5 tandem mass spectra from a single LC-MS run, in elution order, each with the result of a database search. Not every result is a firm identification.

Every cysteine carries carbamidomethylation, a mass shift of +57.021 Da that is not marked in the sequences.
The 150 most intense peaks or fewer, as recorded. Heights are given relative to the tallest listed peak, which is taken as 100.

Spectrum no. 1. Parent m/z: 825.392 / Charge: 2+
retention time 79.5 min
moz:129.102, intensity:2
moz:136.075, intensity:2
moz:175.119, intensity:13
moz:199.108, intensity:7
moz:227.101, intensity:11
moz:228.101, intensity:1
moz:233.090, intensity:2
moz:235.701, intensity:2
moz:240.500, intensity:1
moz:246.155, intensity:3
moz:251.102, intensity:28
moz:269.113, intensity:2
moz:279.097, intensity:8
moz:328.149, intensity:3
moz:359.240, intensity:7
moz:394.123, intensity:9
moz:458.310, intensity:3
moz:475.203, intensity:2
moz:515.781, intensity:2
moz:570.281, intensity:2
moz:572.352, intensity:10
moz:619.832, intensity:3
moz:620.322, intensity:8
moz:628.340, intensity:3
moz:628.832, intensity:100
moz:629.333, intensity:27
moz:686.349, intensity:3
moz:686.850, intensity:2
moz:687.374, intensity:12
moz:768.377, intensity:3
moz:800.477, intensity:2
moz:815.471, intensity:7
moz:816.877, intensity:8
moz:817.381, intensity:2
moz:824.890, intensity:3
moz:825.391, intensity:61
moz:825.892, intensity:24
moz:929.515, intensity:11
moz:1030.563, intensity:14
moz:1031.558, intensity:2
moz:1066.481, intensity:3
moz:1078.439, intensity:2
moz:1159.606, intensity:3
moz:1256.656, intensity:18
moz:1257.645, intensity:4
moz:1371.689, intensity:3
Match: DYDPETNKN[+0.9840]NVLAR
Conf.: almost certain, 98%
Molecular formula: C69H108N20O27
Calculated monoisotopic mass: 1648.7693 Da
Matched intensity: 93%
Order not shown by the fragments: D1-Y2
Annotated peaks: 628.832 y11 2+, 825.391 prec 2+, 251.102 a2, 629.333 y11 2+ isotope, 825.892 prec 2+ isotope, 1256.656 y11, 1030.563 y9, 175.119 y1, 687.374 y6, 227.101 int PE, 929.515 y8, 572.352 y5, 394.123 b3, 620.322 y11-NH3 2+, 279.097 b2, 816.877 prec-NH3 2+, 359.240 y3, 815.471 y7, 199.108 int PE-CO, 686.349 y12 2+, 619.832 y11-H2O 2+, 246.155 y2, 328.149 int PET, 1159.606 y10, 458.310 y4, 1371.689 y12, 686.850 y12 2+ isotope, 515.781 y9 2+, 817.381 prec-NH3 2+ isotope, 1031.558 y9 isotope, 136.075 immonium Y, 1078.439 b9

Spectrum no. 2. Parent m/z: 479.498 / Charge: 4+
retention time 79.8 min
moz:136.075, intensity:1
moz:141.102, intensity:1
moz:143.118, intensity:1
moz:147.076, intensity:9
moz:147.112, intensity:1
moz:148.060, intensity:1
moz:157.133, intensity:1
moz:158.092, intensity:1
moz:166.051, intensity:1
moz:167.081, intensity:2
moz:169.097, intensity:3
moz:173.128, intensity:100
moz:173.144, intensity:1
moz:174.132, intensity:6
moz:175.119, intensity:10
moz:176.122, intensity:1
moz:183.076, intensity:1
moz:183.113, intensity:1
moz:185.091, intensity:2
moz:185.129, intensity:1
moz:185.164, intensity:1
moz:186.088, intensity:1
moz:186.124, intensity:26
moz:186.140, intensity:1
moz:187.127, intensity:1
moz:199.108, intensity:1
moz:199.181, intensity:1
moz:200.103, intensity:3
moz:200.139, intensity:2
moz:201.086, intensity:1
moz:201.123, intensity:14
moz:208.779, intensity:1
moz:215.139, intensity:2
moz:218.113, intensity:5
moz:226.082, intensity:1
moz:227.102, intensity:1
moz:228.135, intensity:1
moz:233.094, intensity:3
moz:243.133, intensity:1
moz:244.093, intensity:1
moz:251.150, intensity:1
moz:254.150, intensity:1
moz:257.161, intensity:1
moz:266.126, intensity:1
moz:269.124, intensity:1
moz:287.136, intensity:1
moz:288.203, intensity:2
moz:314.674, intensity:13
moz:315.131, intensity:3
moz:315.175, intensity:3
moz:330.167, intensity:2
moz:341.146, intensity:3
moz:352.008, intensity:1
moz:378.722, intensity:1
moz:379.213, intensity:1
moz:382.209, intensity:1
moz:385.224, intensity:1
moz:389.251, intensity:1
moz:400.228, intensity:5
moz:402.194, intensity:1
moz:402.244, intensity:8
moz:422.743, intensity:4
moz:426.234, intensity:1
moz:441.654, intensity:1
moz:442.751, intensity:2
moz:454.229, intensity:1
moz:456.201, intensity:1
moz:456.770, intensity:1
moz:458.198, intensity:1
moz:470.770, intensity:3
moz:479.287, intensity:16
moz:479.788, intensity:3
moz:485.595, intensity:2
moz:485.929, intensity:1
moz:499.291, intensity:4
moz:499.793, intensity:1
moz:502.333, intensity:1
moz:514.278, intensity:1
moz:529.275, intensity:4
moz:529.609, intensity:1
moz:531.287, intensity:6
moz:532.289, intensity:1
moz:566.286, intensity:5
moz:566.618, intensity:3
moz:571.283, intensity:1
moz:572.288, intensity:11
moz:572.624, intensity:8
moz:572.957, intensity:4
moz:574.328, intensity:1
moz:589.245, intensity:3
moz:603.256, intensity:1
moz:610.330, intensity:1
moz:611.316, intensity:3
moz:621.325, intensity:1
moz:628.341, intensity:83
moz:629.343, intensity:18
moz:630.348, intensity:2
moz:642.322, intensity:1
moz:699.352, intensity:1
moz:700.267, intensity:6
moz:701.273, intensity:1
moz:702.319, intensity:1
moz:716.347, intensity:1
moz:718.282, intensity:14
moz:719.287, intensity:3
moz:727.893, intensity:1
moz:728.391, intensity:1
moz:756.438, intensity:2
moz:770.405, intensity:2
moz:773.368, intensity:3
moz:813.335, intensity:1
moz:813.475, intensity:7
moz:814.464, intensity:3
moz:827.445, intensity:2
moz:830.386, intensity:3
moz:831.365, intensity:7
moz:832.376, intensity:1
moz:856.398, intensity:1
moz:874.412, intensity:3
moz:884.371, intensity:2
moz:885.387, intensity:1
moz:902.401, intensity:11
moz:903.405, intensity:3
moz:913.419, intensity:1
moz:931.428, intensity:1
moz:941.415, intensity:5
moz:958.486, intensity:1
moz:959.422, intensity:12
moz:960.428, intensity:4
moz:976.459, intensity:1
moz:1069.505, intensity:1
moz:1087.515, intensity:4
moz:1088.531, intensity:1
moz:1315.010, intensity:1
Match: no peptide assigned

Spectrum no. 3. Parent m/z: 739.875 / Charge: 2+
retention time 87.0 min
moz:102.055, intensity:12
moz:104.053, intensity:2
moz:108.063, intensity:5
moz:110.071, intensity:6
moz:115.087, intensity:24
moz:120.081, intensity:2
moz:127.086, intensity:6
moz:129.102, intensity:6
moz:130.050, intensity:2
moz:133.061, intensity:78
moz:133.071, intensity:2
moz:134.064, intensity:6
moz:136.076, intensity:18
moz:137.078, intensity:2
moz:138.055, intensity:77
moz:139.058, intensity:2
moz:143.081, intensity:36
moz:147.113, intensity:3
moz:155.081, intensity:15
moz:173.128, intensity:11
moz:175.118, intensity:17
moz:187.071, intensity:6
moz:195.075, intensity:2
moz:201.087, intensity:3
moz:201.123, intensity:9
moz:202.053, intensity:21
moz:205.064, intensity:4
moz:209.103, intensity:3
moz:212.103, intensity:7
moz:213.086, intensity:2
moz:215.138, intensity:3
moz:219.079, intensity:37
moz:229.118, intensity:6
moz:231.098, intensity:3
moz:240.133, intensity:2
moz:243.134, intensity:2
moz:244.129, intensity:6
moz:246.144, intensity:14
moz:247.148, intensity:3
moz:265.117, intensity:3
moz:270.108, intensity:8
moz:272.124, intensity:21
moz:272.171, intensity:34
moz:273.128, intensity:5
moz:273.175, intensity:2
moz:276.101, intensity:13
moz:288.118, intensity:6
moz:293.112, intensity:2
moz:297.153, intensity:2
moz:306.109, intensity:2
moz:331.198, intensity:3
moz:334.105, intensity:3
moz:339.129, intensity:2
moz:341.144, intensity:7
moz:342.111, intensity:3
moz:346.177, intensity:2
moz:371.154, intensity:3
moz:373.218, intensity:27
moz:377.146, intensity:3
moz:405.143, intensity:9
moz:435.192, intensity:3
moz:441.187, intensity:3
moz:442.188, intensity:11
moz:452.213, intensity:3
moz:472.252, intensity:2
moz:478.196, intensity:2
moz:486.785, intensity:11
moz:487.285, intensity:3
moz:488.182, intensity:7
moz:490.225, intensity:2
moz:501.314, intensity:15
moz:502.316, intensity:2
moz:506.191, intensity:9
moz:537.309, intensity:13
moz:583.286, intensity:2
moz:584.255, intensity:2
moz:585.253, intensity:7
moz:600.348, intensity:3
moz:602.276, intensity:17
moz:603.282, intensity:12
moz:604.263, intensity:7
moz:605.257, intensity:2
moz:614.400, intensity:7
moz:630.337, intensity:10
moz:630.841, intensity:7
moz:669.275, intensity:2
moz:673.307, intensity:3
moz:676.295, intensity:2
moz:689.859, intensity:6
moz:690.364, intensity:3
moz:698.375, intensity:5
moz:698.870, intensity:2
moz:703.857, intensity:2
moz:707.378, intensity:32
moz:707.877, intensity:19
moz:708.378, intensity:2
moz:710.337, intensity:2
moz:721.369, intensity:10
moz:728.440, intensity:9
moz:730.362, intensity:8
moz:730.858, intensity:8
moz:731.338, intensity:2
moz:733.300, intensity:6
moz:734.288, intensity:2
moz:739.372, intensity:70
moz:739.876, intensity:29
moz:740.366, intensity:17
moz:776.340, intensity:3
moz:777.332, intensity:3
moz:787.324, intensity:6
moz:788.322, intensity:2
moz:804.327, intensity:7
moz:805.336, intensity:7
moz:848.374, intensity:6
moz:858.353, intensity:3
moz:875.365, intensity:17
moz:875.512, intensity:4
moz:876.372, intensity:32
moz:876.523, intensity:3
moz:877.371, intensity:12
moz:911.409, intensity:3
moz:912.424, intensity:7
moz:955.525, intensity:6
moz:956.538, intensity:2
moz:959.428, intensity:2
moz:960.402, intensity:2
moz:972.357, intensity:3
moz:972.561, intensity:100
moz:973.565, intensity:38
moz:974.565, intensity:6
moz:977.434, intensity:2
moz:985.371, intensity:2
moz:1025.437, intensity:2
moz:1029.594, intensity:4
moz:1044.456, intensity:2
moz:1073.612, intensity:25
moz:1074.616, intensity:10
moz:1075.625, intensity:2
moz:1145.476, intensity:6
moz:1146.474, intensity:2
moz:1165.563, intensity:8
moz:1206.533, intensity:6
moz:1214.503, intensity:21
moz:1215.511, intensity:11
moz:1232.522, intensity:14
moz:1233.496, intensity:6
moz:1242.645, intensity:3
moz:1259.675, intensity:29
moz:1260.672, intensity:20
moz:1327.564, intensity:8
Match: AM[+15.9949]GETPFNLKTPR isolated at M+1
Conf.: highly likely, 90%
Molecular formula: C64H104N18O20S
Calculated monoisotopic mass: 1476.7395 Da
Matched intensity: 47%
Order not shown by the fragments: none
Annotated peaks: 972.561 y8, 739.372 prec 2+, 973.565 y8 isotope, 219.079 b2, 272.171 y2, 707.378 prec-CH4SO 2+, 1259.675 y11, 739.876 prec 2+ isotope, 373.218 y3, 1073.612 y9, 1260.672 y11 isotope, 707.877 prec-CH4SO 2+ isotope, 175.118 y1, 501.314 y4, 155.081 b2-CH4SO, 537.309 y9 2+, 276.101 b3, 102.055 immonium E, 486.785 y8 2+, 1074.616 y9 isotope, 630.337 y11 2+, 405.143 b4, 728.440 y6, 506.191 b5, 270.108 int GET-H2O, 614.400 y5, 212.103 b3-CH4SO, 488.182 b5-H2O, 341.144 b4-CH4SO, 630.841 y11 2+ isotope, 288.118 int GET, 974.565 y8 2nd isotope, 875.512 y7, 377.146 a4, 1242.645 y11-NH3, 487.285 y8 2+ isotope, 334.105 int M[+15.9949]GE, 600.348 int PFNLK, 703.857 y12 2+, 1075.625 y9 2nd isotope, 104.053 immonium M, 346.177 int TPF, 502.316 y4 isotope, 273.175 y2 isotope, 959.428 b9-H2O, 472.252 int PFNL, 708.378 prec-CH4SO 2+ 2nd isotope, 120.081 immonium F, 478.196 a5, 977.434 b9

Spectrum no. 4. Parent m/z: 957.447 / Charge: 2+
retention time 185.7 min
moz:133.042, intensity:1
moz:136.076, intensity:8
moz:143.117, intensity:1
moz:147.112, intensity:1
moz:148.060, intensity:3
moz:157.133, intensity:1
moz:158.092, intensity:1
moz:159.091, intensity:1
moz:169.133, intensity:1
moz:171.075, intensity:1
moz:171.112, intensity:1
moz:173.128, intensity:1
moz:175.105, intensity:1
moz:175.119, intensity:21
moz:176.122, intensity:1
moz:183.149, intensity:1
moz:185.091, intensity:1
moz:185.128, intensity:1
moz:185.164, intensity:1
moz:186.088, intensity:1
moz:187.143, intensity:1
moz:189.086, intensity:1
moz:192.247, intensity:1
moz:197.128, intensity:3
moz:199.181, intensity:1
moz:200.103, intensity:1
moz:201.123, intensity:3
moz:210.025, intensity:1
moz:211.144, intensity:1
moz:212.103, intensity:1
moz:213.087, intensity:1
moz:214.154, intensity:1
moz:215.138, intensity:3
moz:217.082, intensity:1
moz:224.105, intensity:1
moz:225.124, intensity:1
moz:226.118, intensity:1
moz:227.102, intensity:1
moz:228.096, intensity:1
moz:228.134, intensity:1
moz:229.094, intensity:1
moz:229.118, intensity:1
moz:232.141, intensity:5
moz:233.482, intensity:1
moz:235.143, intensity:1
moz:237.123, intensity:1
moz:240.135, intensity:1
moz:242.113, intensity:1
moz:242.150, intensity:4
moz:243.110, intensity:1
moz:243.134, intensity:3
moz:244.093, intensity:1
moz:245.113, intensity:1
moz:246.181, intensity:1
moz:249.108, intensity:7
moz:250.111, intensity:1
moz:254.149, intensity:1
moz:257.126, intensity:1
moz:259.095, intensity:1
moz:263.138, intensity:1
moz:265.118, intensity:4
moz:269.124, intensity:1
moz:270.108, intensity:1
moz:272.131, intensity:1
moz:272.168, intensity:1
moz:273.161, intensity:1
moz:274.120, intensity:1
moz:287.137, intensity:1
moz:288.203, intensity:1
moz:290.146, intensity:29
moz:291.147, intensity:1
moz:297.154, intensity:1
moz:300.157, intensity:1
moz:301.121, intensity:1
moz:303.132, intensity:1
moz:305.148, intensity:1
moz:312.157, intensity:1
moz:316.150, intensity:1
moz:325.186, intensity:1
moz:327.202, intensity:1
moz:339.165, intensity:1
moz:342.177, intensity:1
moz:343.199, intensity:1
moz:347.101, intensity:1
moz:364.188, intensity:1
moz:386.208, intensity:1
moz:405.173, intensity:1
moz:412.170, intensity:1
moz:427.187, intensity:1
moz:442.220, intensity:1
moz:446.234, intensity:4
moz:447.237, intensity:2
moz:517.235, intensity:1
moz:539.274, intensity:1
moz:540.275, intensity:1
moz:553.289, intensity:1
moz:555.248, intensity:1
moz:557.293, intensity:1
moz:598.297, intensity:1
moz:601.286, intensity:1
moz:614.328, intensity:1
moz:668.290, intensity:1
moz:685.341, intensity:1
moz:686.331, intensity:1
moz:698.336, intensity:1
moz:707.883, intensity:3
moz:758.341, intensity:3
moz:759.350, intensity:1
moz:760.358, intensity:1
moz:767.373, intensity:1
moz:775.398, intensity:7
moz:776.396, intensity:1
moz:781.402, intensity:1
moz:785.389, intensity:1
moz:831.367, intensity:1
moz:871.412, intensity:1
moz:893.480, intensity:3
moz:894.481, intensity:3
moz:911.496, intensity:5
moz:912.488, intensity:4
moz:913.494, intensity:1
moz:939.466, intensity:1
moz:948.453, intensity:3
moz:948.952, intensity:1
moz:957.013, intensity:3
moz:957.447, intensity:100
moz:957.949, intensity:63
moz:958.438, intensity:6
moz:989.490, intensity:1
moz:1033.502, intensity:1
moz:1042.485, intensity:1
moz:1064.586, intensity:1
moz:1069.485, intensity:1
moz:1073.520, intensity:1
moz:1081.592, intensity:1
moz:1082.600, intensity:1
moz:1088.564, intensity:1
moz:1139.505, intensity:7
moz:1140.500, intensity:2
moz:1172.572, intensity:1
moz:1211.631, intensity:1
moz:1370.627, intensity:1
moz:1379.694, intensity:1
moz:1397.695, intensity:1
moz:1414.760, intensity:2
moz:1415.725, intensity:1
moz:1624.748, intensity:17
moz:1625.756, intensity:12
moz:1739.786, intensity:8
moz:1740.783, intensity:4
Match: unknown

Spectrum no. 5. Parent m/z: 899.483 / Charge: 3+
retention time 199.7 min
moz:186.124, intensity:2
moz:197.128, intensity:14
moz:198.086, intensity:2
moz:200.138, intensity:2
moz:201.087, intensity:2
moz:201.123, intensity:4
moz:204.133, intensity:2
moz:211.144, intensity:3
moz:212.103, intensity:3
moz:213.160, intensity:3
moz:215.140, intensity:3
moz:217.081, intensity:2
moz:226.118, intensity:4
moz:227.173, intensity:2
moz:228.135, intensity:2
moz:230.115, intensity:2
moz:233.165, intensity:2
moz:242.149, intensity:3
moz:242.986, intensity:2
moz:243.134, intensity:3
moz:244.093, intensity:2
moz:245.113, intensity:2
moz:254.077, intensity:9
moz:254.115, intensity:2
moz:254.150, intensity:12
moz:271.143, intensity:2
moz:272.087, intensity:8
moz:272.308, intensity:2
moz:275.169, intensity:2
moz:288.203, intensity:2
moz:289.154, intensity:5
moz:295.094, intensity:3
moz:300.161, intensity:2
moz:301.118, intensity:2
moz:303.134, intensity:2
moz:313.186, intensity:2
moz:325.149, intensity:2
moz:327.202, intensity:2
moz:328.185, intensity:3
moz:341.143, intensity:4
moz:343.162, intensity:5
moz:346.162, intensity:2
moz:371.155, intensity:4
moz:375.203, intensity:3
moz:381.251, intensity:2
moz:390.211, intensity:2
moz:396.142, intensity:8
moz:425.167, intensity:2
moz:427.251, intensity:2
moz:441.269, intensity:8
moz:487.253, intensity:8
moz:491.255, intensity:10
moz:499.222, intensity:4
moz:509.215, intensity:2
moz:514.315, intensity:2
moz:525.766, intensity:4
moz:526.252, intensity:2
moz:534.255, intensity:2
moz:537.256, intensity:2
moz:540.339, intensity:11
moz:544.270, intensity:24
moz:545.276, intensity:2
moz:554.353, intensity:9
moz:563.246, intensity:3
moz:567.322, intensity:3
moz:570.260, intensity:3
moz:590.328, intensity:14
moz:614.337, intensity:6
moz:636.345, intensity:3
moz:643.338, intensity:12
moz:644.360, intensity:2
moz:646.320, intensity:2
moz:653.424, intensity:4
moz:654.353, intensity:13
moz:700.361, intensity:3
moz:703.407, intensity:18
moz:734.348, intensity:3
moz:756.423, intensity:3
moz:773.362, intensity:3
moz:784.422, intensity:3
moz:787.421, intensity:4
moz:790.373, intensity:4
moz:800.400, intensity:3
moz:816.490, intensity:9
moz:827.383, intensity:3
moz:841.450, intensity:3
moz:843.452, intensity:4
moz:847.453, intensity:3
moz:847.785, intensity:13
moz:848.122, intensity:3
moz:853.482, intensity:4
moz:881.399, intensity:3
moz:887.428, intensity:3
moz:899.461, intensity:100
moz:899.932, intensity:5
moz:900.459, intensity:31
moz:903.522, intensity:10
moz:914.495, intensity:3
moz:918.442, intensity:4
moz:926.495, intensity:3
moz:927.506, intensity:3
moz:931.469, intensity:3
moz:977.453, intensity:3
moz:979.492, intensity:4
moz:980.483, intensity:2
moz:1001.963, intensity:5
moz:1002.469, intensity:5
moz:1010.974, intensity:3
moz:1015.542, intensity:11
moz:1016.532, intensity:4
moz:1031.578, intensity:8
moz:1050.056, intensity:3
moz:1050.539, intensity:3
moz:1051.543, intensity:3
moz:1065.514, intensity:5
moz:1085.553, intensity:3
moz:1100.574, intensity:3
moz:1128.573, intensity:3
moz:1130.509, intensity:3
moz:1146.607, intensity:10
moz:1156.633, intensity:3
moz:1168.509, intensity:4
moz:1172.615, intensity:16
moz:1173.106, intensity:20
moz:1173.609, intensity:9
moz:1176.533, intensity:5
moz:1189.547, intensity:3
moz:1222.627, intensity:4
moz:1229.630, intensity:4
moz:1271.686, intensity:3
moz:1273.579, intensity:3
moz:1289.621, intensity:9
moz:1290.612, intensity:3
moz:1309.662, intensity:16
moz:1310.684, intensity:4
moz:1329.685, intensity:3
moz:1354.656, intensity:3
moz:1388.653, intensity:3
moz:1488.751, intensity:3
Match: GVPVGSTVQAIQAMKDVTASLVGPDAGK
Conf.: almost certain, 99%
Molecular formula: C116H198N32O39S
Calculated monoisotopic mass: 2695.4215 Da
Matched intensity: 18%
Specificity: one end was not made by the enzyme
Order not shown by the fragments: G1-V2, G5-S6, V8-A13, M14-K15, D16-V17, P24-D25, G27-K28
Annotated peaks: 544.270 y6, 1172.615 y24 2+, 254.150 b3, 643.338 y7, 1015.542 y11, 487.253 y5, 341.143 int GPDA, 843.452 y9, 1229.630 y13, 914.495 y10, 1488.751 y15, 927.506 b19 2+, 1050.056 y21 2+, 847.453 y26 3+, 1100.574 y22 2+, 756.423 y8, 841.450 b17 2+, 545.276 y6 isotope, 275.169 y3, 526.252 y6-H2O, 313.186 int QAI, 204.133 y2, 186.124 y2-H2O, 244.093 int DAG

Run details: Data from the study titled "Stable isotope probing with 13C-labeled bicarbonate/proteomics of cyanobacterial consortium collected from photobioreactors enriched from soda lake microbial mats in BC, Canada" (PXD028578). The specimen is from Phormidium sp. OSCR. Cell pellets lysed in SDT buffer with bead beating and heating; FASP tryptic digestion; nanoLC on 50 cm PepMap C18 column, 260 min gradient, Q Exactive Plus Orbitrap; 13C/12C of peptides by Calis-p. Recorded for this sample: material: cell pellet; treatment: 13C-bicarbonate (2% 13C); setting: stirred photobioreactor, 16:8 h light:dark. The sample was digested using trypsin. Fragment ions were generated by HCD.